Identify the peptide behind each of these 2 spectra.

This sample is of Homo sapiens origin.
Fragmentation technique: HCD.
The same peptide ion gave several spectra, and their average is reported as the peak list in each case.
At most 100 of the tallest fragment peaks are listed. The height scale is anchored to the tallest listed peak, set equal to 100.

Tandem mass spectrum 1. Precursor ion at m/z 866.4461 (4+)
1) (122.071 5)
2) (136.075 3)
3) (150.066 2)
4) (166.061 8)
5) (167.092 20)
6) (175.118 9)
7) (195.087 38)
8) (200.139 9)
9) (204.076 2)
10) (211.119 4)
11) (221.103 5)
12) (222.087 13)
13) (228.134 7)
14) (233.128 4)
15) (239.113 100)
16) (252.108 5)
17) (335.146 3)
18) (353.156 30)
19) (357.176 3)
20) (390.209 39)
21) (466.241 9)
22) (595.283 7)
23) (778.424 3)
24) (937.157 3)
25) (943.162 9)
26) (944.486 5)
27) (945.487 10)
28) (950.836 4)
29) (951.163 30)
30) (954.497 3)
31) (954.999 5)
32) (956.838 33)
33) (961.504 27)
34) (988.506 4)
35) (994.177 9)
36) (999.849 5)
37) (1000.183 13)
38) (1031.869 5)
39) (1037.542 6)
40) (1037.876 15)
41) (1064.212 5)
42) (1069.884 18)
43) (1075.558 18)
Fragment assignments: y1 +R (175.12) | y3 +QS (390.21) | y8 (961.50) | y23+++ (956.84) | y24+++ +E (999.85) | y25+++ +L (1037.54) | y26+++ +N (1075.56) | b2 +TH (239.11) | b3 +N (353.16) | b4 +L (466.24) | b5 +E (595.28) | y8-NH3 (944.49) | b2-H2O (221.10) | b3-H2O (335.15) | a2 (211.12) | internal NL-CO (200.14) | internal NL (228.13) | internal HN (252.11) | internal NLE (357.18) | Imm-Y (136.08) | y24+++ 13C (1000.18) | y25+++ 13C (1037.88)
Proposed peptide: THNLEPYFESFINNLRRRVDQLKSDQSR
Reliability: 90%
Competing matches: nothing close
Explained intensity: 64% | From protein: Keratin, type II cytoskeletal 1 (KRT1, P04264) | Residues: 224-251 | Protein's organism: Homo sapiens

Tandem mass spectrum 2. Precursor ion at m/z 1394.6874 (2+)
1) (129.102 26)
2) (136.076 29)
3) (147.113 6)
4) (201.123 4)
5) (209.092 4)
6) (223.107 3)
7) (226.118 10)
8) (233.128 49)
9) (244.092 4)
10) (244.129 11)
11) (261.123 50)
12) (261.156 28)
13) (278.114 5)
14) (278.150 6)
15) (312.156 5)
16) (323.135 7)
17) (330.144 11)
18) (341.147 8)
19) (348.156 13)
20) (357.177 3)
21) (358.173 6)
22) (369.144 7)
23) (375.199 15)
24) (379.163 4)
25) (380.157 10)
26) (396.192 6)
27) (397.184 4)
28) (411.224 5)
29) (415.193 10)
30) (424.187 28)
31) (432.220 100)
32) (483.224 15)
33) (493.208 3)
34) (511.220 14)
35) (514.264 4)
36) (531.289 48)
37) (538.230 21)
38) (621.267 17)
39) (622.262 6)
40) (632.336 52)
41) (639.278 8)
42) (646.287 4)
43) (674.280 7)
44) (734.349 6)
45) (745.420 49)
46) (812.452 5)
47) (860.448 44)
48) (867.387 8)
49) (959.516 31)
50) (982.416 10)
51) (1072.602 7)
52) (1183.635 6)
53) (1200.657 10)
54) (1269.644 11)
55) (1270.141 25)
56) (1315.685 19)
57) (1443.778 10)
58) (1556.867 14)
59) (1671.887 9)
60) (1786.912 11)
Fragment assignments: y1 +K (147.11) | y2 +N (261.16) | y3 +N (375.20) | y4 +G (432.22) | y5 +V (531.29) | y6 +T (632.34) | y7 +L (745.42) | y8 +D (860.45) | y9 +V (959.52) | y10 +I (1072.60) | y11 +Q (1200.66) | y12 +D (1315.69) | y13 +K (1443.78) | y14 +L (1556.87) | y15 +D (1671.89) | y16 +D (1786.91) | y22++ (1269.64) | b3 +YSP (348.16) | b4 +Y (511.22) | b5 +Y (674.28) | y1-H2O (129.10) | y2-NH3 (244.13) | y3-NH3 (358.17) | y4-NH3 (415.19) | y5-NH3 (514.26) | y11-NH3 (1183.64) | b3-H2O (330.14) | b4-H2O (493.21) | a2 (223.11) | a4 (483.22) | a5 (646.29) | internal TV (201.12) | internal PY-CO (233.13) | internal DQ (244.09) | internal PY (261.12) | internal YN (278.11) | internal DQI (357.18) | internal YNT (379.16) | internal PYY (424.19) | internal PYYN (538.23) | internal PYYNT (639.28) | Imm-Y (136.08) | y22++ 13C (1270.14)
Proposed peptide: YSPYYNTIDDLKDQIVDLTVGNNK
Reliability: 99%
Competing matches: nothing close
Explained intensity: 87% | From protein: Keratin, type I cytoskeletal 9 (KRT9, P35527) | Residues: 201-224 | Protein's organism: Homo sapiens